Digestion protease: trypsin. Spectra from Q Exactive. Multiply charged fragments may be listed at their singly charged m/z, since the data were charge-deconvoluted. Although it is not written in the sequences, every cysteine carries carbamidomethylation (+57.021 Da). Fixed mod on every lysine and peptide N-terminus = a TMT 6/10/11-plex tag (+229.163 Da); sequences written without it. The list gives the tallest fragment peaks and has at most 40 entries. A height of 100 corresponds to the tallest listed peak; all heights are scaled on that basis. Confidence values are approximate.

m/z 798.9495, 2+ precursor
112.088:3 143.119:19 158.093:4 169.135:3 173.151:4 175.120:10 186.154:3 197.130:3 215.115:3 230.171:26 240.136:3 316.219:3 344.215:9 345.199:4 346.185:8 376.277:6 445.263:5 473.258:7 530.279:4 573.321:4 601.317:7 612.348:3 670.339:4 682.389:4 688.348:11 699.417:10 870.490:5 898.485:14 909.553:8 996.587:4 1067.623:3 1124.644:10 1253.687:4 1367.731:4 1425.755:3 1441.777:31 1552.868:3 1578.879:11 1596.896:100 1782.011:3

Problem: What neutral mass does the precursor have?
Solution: Neutral mass: 1595.884 Da; formula: (m/z − 1.00728) × 2.

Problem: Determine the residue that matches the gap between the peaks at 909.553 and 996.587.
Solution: It works out to 87.034, which fits serine (S) (residue mass 87.032).

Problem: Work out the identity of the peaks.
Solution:
mz,ion
175.12,y1 +R
699.42,y7
909.55,y9 +PI
996.59,y10 +S
1067.62,y11 +A
1124.64,y12 +G
1253.69,y13 +E
344.22,b1 +N
473.26,b2 +E
530.28,b3 +G
601.32,b4 +A
688.35,b5 +S
898.49,b7 +PI
158.09,y1-NH3
215.12,y2-NH3
682.39,y7-NH3
670.34,b5-H2O
316.22,a1
445.26,a2
573.32,a4
870.49,a7
1596.90,precursor
112.09,imm(R-NH3)
230.17,tag ion

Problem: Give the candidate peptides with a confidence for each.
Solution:
* NEGASPIPVTGLGR | 0.99

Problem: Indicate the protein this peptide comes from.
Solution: Beta protein (H16_A0011, Q0KFQ8), residues 149 to 162.

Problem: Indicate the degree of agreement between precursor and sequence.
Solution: Error in ppm: +0.6 (calculated m/z 798.9490).